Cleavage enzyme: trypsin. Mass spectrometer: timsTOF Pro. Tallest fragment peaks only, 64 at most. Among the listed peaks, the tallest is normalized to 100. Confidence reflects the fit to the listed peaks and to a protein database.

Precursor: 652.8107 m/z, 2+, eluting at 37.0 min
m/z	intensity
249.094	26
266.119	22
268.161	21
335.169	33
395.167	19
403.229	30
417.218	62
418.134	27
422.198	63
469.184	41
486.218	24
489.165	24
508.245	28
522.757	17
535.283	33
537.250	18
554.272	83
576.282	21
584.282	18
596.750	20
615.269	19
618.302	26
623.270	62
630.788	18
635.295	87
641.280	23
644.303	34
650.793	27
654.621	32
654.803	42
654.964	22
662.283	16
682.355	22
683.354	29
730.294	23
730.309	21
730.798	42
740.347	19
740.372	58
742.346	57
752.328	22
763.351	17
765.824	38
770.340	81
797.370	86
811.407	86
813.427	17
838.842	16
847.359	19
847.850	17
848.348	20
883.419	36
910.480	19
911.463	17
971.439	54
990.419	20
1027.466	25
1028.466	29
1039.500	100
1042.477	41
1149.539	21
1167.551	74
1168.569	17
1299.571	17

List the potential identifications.
HQELDFISGMK
Chance of being right: 0.99
Close rivals: none in contention

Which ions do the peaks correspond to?
249.094 = b2-NH3 | 266.119 = b2 | 335.169 = y3 | 395.167 = b3 | 422.198 = y4 | 508.245 = b4 | 535.283 = y5 | 584.282 = y10^2+ | 623.270 = b5 | 644.303 = precursor-NH3^2+ | 682.355 = y6 | 742.346 = a6 | 752.328 = b6-H2O | 770.340 = b6 | 797.370 = y7 | 883.419 = b7 | 910.480 = y8 | 1027.466 = b9 | 1028.466 = b9 iso1 | 1039.500 = y9 | 1149.539 = y10-H2O | 1167.551 = y10